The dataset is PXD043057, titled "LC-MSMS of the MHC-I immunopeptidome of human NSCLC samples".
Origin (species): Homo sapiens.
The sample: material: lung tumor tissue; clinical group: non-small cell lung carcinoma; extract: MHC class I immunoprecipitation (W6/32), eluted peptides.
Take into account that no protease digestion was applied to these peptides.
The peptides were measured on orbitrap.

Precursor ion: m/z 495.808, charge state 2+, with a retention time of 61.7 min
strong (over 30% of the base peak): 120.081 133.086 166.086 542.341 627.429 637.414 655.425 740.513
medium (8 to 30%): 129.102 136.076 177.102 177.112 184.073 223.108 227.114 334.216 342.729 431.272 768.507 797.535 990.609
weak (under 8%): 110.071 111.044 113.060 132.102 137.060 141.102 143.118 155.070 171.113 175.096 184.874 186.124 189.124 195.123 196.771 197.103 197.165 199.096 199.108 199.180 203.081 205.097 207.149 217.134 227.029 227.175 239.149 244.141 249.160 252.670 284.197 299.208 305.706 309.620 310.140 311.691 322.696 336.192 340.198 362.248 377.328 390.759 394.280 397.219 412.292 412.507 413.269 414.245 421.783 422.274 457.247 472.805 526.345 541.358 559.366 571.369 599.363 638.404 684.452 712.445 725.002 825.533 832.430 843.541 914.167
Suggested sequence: SRIGKLLGF - 99%
Formula: C46H79N13O11
Explained intensity: 68%
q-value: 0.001
Protein: Vitamin K-dependent gamma-carboxylase (GGCX, P38435)
Observed mass: 989.601 Da
Residues the ladder does not order: S1-R2, I3-G4
Assigned peaks: 120.081: immonium F, 143.118: int. IG-CO, 166.086: y_1, 171.113: int. IG, 186.124: int. GK, 199.180: int. LL-CO, 205.097: y_2-H2O, 223.108: y_2, 227.114: b_2-NH3, 227.175: int. LL, 244.141: b_2, 284.197: int. LLG, 299.208: int. IGK, 336.192: y_3, 340.198: b_3-NH3, 397.219: b_4-NH3, 412.292: int. IGKL, 413.269: b_8 2+, 414.245: b_4, 542.341: b_5, 627.429: a_6, 637.414: b_6-H2O, 638.404: b_6-NH3, 655.425: b_6, 740.513: a_7, 768.507: b_7, 797.535: a_8, 825.533: b_8, 990.609: parent